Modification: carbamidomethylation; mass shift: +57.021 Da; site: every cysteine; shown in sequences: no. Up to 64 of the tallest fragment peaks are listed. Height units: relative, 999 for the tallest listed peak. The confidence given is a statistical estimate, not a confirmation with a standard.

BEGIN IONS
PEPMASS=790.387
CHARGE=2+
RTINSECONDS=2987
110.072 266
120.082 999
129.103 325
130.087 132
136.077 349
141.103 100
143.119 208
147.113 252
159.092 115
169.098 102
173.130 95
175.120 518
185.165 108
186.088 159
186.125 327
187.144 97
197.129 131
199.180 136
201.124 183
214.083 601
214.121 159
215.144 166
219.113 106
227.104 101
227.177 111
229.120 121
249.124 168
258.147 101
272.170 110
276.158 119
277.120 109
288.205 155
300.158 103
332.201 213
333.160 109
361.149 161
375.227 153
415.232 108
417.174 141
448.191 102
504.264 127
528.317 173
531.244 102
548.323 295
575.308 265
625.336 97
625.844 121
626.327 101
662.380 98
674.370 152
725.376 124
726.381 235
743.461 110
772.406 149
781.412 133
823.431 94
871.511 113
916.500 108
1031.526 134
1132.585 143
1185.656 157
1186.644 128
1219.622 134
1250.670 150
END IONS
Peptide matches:
1) (fo)-GQFSTDELVAEVEK 0.90
Modifications: formylation on the N-terminus; Calculated mass: 1578.7413 Da; Bonds covered: 11 of 13; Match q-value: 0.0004; Neutral mass: 1578.759 Da; Residues whose order the peaks leave open: G1-Q2, E7-L8
Identified fragments: 120.082 [imm. F], 129.103 [y1-H2O], 130.087 [y1-NH3], 147.113 [y1], 186.088 [a2], 214.083 [b2], 258.147 [y2-H2O], 276.158 [y2], 300.158 [internal-VAE], 333.160 [a3], 361.149 [b3], 375.227 [y3], 448.191 [b4], 504.264 [y4], 575.308 [y5], 674.370 [y6], 916.500 [y8], 1031.526 [y9], 1132.585 [y10], 1219.622 [y11]

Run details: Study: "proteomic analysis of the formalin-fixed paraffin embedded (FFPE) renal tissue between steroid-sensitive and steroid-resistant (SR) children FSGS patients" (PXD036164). Species: Homo sapiens. Sample conditions: material: kidney biopsy, formalin-fixed paraffin-embedded; clinical group: focal segmental glomerulosclerosis (children). Protease: trypsin. Setup: Q Exactive HF, HCD.